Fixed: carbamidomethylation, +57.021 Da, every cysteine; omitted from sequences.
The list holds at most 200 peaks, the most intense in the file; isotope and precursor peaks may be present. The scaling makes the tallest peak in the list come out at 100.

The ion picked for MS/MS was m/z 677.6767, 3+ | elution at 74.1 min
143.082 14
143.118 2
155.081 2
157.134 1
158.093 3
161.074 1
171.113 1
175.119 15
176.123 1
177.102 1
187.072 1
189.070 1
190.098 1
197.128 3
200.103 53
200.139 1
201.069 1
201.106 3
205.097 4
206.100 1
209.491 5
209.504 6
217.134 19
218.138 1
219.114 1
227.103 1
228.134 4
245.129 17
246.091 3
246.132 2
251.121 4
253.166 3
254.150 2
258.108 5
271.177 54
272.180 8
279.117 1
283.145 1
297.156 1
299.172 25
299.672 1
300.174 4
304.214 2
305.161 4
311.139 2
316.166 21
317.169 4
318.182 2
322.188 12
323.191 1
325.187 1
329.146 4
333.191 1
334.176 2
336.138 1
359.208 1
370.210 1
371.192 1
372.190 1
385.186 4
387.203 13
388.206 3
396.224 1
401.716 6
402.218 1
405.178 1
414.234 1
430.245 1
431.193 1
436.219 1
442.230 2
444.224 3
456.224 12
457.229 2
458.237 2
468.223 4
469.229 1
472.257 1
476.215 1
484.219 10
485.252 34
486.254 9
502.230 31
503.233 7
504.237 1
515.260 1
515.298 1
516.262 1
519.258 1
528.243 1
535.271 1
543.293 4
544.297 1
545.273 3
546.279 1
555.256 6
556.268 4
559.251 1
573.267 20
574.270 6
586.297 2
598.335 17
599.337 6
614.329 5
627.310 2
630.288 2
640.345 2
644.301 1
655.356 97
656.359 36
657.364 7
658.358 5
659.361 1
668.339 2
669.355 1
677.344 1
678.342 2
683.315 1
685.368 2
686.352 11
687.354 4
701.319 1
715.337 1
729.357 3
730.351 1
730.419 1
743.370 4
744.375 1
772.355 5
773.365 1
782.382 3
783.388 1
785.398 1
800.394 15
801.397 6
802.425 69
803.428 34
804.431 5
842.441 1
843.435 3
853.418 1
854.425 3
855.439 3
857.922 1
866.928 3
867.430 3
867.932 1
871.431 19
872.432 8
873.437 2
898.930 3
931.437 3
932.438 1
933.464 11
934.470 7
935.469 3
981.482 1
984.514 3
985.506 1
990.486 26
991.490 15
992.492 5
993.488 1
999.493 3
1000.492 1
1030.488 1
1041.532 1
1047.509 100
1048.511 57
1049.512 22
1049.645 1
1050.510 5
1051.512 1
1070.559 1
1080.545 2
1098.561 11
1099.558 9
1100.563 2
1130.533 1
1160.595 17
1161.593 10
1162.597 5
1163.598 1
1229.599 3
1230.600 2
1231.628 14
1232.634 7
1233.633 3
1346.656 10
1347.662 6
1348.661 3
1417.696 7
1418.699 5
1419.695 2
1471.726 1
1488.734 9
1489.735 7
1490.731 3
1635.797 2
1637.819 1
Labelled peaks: 143.082 [b2], 143.118 [internal IG-CO], 158.093 [y1-NH3], 161.074 [internal GM-CO], 171.113 [internal IG], 175.119 [y1], 176.123 [y1 iso1], 177.102 [internal FG-CO], 187.072 [internal AD], 189.070 [internal GM], 197.128 [internal VP], 200.103 [b3], 201.106 [b3 iso1], 205.097 [internal FG], 206.100 [internal FG iso1], 217.134 [internal PF-CO], 218.138 [internal PF-CO iso1], 219.114 [internal FA], 228.134 [internal AGV], 245.129 [internal PF], 246.091 [internal GGM], 246.132 [internal PF iso1], 251.121 [internal MF-CO], 254.150 [internal GVP], 258.108 [internal AAD], 271.177 [a4], 272.180 [a4 iso1], 279.117 [internal MF], 283.145 [internal YF-CO], 299.172 [b4], 300.174 [b4 iso1], 305.161 [y2-NH3], 311.139 [internal YF], 316.166 [internal PFA], 317.169 [internal PFA iso1], 318.182 [internal FGI], 322.188 [y2], 323.191 [y2 iso1], 325.187 [internal AGVP], 329.146 [internal AADA], 334.176 [internal GIY], 336.138 [internal GMF], 371.192 [internal ADAI], 387.203 [internal PFAA], 388.206 [internal PFAA iso1], 396.224 [b5], 401.716 [y6++], 402.218 [y6++ iso1], 405.178 [internal FAAD], 468.223 [y3-NH3], 469.229 [y3-NH3 iso1], 485.252 [y3], 486.254 [y3 iso1], 502.230 [internal PFAAD], 503.233 [internal PFAAD iso1], 504.237 [internal PFAAD iso2], 515.298 [a6], 543.293 [b6], 544.297 [b6 iso1], 573.267 [internal PFAADA], 574.270 [internal PFAADA iso1], 598.335 [y4], 599.337 [y4 iso1], 614.329 [b7], 655.356 [y5], 656.359 [y5 iso1], 657.364 [y5 iso2], 685.368 [b8], 782.382 [b9-H2O], 783.388 [b9-H2O iso1], 785.398 [y6-NH3], 800.394 [b9], 801.397 [b9 iso1], 802.425 [y6], 803.428 [y6 iso1], 804.431 [y6 iso2], 843.435 [a10], 853.418 [b10-H2O], 857.922 [y16-H2O++], 866.928 [y16++], 867.430 [y16++ iso1], 867.932 [y16++ iso2], 871.431 [b10], 872.432 [b10 iso1], 873.437 [b10 iso2], 933.464 [y7], 934.470 [y7 iso1], 935.469 [y7 iso2], 984.514 [b11], 990.486 [y8], 991.490 [y8 iso1], 992.492 [y8 iso2], 993.488 [y8 iso3], 1030.488 [y9-NH3], 1041.532 [b12], 1047.509 [y9], 1048.511 [y9 iso1], 1049.512 [y9 iso2], 1050.510 [y9 iso3], 1070.559 [a13], 1080.545 [b13-H2O], 1098.561 [b13], 1099.558 [b13 iso1], 1100.563 [b13 iso2], 1160.595 [y10], 1161.593 [y10 iso1], 1162.597 [y10 iso2], 1163.598 [y10 iso3], 1229.599 [b14], 1230.600 [b14 iso1], 1231.628 [y11], 1232.634 [y11 iso1], 1233.633 [y11 iso2], 1346.656 [y12], 1347.662 [y12 iso1], 1348.661 [y12 iso2], 1417.696 [y13], 1418.699 [y13 iso1], 1419.695 [y13 iso2], 1488.734 [y14], 1489.735 [y14 iso1], 1490.731 [y14 iso2], 1635.797 [y15]
Possible sequences: {"AAGVPFAADAIGGMFGIYFR": "99%"}
Modifications: none
Elemental formula: C96H139N23O24S
Precursor mass error: -0.1 ppm
Residues whose order the peaks leave open: none

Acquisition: This sample is of Cupriavidus necator H16 origin. Experimental condition: strain: H16 (DSM 428); genome: GCA_000009285.2; material: whole cells; setting: chemostat steady state; medium: minimal medium, ammonium limitation (fructose carbon source); dilution rate: 0.25 per hour. Proteolysis was carried out with trypsin. For these measurements the instrument was Q Exactive HF and fragmentation was done by HCD.